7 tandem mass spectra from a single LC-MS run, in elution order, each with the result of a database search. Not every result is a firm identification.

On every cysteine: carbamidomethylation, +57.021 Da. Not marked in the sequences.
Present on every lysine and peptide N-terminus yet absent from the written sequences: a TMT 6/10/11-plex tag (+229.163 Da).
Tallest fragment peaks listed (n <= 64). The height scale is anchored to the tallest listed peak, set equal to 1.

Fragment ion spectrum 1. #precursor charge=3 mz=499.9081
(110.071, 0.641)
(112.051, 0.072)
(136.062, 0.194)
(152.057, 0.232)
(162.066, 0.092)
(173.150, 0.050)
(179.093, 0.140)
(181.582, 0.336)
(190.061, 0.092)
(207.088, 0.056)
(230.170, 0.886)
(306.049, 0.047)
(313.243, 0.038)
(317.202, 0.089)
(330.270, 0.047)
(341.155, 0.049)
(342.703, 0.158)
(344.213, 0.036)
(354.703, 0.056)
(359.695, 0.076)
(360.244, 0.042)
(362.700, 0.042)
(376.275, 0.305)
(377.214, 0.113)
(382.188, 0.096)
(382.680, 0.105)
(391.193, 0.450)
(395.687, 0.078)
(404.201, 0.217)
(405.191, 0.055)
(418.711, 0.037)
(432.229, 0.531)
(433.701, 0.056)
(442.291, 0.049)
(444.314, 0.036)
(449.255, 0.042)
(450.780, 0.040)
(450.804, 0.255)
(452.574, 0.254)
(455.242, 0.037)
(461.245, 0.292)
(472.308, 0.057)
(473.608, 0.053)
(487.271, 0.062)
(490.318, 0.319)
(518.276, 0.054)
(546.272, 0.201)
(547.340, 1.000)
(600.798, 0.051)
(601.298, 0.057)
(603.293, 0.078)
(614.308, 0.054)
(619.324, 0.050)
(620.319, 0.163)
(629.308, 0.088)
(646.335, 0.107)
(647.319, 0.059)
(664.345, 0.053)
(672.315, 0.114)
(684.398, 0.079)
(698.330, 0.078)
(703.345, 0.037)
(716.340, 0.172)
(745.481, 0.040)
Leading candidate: SDNTS[Phospho]HGNK (high)
Mods: phosphorylation on S5; Backbone bonds with an ion: 8 of 8; Organism: Plasmodium falciparum
Peaks accounted for: {"y1": 376.275, "y2": 490.318, "y3": 547.340, "y4": 684.398, "y4^2+": 342.703, "b1": 317.202, "b2": 432.229, "b3": 546.272, "b4": 647.319, "y2-18": 472.308, "y5-98^2+": 377.214, "b4-18": 629.308, "b5-98": 716.340, "a3": 518.276, "a4": 619.324, "immonium H": 110.071, "intact tag": 230.170}

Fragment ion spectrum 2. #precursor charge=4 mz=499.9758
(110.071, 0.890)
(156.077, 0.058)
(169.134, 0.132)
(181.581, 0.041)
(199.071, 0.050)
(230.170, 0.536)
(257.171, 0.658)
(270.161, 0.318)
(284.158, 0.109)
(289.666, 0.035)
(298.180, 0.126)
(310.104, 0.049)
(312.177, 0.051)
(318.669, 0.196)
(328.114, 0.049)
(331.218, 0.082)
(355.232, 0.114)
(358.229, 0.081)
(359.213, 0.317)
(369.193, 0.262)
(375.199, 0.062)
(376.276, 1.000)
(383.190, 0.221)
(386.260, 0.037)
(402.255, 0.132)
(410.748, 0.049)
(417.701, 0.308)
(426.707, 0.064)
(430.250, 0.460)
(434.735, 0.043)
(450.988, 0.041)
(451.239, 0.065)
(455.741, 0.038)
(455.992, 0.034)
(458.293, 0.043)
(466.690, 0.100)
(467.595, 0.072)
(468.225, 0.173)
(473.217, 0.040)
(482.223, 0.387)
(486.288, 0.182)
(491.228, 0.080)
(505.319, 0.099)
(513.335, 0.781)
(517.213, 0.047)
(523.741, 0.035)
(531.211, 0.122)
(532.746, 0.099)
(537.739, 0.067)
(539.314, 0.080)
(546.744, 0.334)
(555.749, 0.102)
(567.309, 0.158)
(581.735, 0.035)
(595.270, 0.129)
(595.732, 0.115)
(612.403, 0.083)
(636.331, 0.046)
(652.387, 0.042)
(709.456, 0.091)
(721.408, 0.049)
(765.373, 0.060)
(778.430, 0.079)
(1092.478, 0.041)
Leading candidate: EAHS[Phospho]ES[Phospho]EEPVHK (high)
Mods: phosphorylation on S4 and phosphorylation on S6; Backbone bonds with an ion: 7 of 11
Peaks accounted for: {"y1": 376.276, "y2": 513.335, "y2^2+": 257.171, "y3": 612.403, "y4": 709.456, "y4^2+": 355.232, "b1": 359.213, "b2": 430.250, "b3": 567.309, "b3^2+": 284.158, "y5-18^2+": 410.748, "b4-98": 636.331, "b4-98^2+": 318.669, "b5-98": 765.373, "b5-98^2+": 383.190, "b6-98^2+": 466.690, "b7-98^2+": 531.211, "b8-98^2+": 595.732, "a1": 331.218, "a2": 402.255, "a3": 539.314, "immonium H": 110.071, "intact tag": 230.170}

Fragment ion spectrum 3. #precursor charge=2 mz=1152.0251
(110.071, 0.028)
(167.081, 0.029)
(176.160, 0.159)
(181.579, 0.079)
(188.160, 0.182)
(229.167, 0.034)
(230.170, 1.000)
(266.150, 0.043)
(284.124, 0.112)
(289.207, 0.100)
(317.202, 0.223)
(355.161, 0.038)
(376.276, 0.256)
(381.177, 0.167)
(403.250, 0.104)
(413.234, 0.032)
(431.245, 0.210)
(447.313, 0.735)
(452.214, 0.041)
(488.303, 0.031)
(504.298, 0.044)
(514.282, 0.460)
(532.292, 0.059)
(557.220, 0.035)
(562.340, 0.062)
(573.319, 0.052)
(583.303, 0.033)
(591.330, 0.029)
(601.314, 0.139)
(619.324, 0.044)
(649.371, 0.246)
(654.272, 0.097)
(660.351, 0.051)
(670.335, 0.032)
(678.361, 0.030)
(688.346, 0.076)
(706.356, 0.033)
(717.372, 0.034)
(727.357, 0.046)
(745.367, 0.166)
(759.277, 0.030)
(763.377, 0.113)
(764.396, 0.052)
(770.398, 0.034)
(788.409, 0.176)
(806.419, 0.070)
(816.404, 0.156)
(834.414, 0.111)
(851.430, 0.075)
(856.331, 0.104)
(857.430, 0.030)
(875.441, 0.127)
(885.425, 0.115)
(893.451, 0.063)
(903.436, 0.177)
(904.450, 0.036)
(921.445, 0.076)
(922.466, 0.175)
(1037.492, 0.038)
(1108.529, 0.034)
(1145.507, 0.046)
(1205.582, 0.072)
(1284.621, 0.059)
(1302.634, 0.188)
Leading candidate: SNTSSGAS[Phospho]PPADASDSDAK (high)
Mods: phosphorylation on S8; Backbone bonds with an ion: 18 of 18; Organism: Plasmodium falciparum
Peaks accounted for: {"y1": 376.276, "y2": 447.313, "y3": 562.340, "y4": 649.371, "y5": 764.396, "y6": 851.430, "y7": 922.466, "y8": 1037.492, "y9": 1108.529, "y10": 1205.582, "y11": 1302.634, "b1": 317.202, "b2": 431.245, "b3": 532.292, "b4": 619.324, "b5": 706.356, "b6": 763.377, "b7": 834.414, "y7-18": 904.450, "y11-18": 1284.621, "b2-18": 413.234, "b3-18": 514.282, "b4-18": 601.314, "b5-18": 688.346, "b6-18": 745.367, "b7-18": 816.404, "b8-98": 903.436, "a1": 289.207, "a2": 403.250, "a3": 504.298, "a4": 591.330, "a5": 678.361, "a7": 806.419, "int. PPA": 266.150, "int. PAD": 284.124, "int. PADA": 355.161, "int. PPAD": 381.177, "int. PPADA": 452.214, "int. PADASD": 557.220, "intact tag": 230.170}

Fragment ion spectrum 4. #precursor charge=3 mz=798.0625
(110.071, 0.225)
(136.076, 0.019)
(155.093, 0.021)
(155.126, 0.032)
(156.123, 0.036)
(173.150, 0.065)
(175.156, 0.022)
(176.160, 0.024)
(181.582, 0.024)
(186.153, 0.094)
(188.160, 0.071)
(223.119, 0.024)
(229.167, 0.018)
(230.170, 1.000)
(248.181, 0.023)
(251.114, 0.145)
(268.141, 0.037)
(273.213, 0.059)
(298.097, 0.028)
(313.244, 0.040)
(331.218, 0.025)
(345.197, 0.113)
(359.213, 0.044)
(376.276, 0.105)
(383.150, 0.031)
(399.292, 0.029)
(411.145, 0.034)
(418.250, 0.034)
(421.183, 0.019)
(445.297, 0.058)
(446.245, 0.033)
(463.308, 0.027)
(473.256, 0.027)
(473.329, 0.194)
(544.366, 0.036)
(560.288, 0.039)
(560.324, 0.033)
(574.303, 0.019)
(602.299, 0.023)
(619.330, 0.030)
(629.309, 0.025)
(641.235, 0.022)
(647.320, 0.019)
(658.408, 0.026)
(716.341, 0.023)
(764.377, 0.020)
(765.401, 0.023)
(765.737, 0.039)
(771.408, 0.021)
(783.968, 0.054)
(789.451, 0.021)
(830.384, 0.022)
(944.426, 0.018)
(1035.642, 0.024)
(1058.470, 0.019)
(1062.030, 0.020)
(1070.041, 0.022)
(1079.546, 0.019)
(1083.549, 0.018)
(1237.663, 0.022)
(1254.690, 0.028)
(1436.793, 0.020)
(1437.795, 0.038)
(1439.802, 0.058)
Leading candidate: ENENNNNY[Phospho]GKVDSK (low); alternatively ENENNNNYGKVDS[Phospho]K (very low)
Too few site-determining ions to place the modification firmly.
Organism: Plasmodium falciparum
Peaks accounted for under the best match: {"y1": 376.276, "y2": 463.308, "b1": 359.213, "b2": 473.256, "b3": 602.299, "b4": 716.341, "b5": 830.384, "b6": 944.426, "b7": 1058.470, "y2-18": 445.297, "y3-18": 560.324, "a1": 331.218, "a3": 574.303, "precursor-98^3+": 765.401, "immonium Y": 136.076, "intact tag": 230.170, "precursor-98^3+ iso1": 765.737}

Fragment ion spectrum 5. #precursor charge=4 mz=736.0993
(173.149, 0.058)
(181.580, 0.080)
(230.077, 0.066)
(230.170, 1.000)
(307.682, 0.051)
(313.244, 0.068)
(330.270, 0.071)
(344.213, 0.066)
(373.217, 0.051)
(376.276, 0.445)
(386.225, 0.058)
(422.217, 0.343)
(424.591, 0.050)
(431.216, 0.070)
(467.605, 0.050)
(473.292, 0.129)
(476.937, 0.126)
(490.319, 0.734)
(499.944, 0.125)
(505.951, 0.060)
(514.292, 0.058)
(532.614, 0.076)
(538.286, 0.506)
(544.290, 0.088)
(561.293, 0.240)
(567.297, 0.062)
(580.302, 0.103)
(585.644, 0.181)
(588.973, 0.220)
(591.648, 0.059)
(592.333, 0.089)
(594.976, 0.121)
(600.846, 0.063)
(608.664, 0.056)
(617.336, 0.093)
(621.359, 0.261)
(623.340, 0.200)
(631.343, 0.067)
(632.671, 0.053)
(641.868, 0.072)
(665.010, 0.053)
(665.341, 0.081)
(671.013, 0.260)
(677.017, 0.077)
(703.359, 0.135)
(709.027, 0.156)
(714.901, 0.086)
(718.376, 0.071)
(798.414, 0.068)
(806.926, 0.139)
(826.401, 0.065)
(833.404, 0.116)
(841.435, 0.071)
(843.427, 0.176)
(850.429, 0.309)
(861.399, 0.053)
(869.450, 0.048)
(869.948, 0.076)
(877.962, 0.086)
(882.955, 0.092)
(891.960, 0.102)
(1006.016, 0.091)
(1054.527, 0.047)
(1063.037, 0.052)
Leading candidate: NNRNDKVES[Phospho]DS[Phospho]TIDNMNK (low); alternatively NNRNDKVES[Phospho]DST[Phospho]IDNMNK (low)
Too few site-determining ions to place the modification firmly.
Peaks accounted for under the best match: {"y1": 376.276, "y2": 490.319, "y3": 621.359, "y5": 850.429, "b1": 344.213, "b3^2+": 307.682, "b5": 843.427, "b5^2+": 422.217, "b6^2+": 600.846, "b8^2+": 714.901, "b8^3+": 476.937, "y2-17": 473.292, "y4-17": 718.376, "y5-17": 833.404, "y8-98^2+": 567.297, "b5-17": 826.401, "b6-17^2+": 592.333, "b7-17^2+": 641.868, "b10-98^2+": 806.926, "intact tag": 230.170}

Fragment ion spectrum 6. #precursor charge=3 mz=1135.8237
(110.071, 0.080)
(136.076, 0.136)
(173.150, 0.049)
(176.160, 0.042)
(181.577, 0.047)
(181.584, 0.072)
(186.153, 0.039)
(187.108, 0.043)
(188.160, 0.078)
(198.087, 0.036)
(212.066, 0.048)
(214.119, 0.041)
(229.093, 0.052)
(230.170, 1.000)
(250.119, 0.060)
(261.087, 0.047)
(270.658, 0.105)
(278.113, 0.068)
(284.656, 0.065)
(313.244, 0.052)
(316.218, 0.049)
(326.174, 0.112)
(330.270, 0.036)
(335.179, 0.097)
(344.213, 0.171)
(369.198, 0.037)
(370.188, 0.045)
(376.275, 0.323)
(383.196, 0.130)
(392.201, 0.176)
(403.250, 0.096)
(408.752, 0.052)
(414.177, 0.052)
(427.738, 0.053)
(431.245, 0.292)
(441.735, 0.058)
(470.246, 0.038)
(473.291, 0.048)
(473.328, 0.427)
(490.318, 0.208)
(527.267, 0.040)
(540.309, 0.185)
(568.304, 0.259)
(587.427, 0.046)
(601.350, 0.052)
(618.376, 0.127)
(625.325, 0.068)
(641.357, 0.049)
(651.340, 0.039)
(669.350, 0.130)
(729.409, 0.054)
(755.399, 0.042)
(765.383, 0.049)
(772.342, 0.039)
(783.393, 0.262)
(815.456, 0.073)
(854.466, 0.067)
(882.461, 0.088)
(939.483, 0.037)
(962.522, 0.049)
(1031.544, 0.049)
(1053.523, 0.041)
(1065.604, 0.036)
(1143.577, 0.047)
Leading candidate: NSHTNVGNNNY[Phospho]DVNYDQSFS[Phospho]QQNK (low); alternatively NSHTNVGNNNYDVNYDQS[Phospho]FS[Phospho]QQNK (very low); alternatively NSHTNVGNNNYDVNY[Phospho]DQSFS[Phospho]QQNK (very low)
Too few site-determining ions to place the modification firmly.
Organism: Plasmodium falciparum
Peaks accounted for under the best match: {"y1": 376.275, "y2": 490.318, "y3": 618.376, "b1": 344.213, "b2": 431.245, "b3": 568.304, "b3^2+": 284.656, "b4": 669.350, "b4^2+": 335.179, "b5": 783.393, "b5^2+": 392.201, "b6": 882.461, "b6^2+": 441.735, "b7": 939.483, "b7^2+": 470.246, "b8": 1053.523, "b8^2+": 527.267, "y2-17": 473.291, "y3-17": 601.350, "y4-17": 729.409, "y5-98": 815.456, "y6-98": 962.522, "b4-18": 651.340, "b4-18^2+": 326.174, "b5-18": 765.383, "b5-18^2+": 383.196, "a1": 316.218, "a2": 403.250, "a3": 540.309, "a4": 641.357, "a5": 755.399, "a6": 854.466, "int. NV": 214.119, "int. NN": 229.093, "int. NY-28": 250.119, "int. NY": 278.113, "immonium H": 110.071, "immonium Y": 136.076, "intact tag": 230.170}

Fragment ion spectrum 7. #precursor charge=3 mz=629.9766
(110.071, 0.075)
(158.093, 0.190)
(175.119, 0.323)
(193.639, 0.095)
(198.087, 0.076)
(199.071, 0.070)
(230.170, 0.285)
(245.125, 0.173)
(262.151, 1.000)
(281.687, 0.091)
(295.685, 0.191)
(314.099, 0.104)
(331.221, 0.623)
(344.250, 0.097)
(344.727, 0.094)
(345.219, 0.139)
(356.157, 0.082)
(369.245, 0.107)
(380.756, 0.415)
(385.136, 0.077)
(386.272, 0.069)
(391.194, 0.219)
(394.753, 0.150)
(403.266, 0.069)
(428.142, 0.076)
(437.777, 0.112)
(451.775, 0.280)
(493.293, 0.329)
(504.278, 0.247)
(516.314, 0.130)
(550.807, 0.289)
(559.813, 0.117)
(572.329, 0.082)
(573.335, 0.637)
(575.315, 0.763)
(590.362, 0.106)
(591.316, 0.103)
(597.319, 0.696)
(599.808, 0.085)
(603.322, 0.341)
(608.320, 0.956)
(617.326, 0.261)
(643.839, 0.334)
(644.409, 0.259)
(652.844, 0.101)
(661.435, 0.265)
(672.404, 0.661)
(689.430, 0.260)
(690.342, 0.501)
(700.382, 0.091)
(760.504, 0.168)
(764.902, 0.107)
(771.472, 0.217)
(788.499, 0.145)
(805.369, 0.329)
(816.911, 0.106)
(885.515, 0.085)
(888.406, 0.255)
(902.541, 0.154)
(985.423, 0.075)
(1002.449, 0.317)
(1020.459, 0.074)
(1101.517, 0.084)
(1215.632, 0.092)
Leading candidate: RFGVVNT[Phospho]DDALESR (high)
Mods: phosphorylation on T7; Backbone bonds with an ion: 12 of 13; Organism: Plasmodium falciparum
Peaks accounted for: {"y1": 175.119, "y2": 262.151, "y3": 391.194, "y4": 504.278, "y5": 575.315, "y6": 690.342, "y7": 805.369, "b1": 386.272, "b1^2+": 193.639, "b3": 590.362, "b3^2+": 295.685, "b4": 689.430, "b4^2+": 345.219, "b5": 788.499, "b5^2+": 394.753, "b6": 902.541, "b6^2+": 451.775, "y1-17": 158.093, "y2-17": 245.125, "y8-98": 888.406, "y9-98": 1002.449, "y10-98": 1101.517, "b2-17": 516.314, "b3-17": 573.335, "b4-17": 672.404, "b5-17": 771.472, "b6-17": 885.515, "b7-98^2+": 493.293, "b8-98^2+": 550.807, "b9-98": 1215.632, "b9-98^2+": 608.320, "b10-98^2+": 643.839, "b11-98^2+": 700.382, "b12-98^2+": 764.902, "a4": 661.435, "a5": 760.504, "precursor-98^3+": 597.319, "intact tag": 230.170}

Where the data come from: The sample originates from Plasmodium falciparum 3D7. Sample conditions: strain: 3D7 DiCre PP7-HA:loxP; material: schizonts (saponin-lysed parasite pellet); medium: RPMI 1640 with Albumax II in human erythrocytes; extract: SMOAC phosphopeptide enrichment, basic reversed-phase fractionation; tmt channels: vehicle (DMSO) vs rapamycin-induced PP7 disruption, 5 each; fraction: fraction 4. Digestion enzyme: trypsin. The measurements used Orbitrap Eclipse as the mass spectrometer and HCD for fragmentation.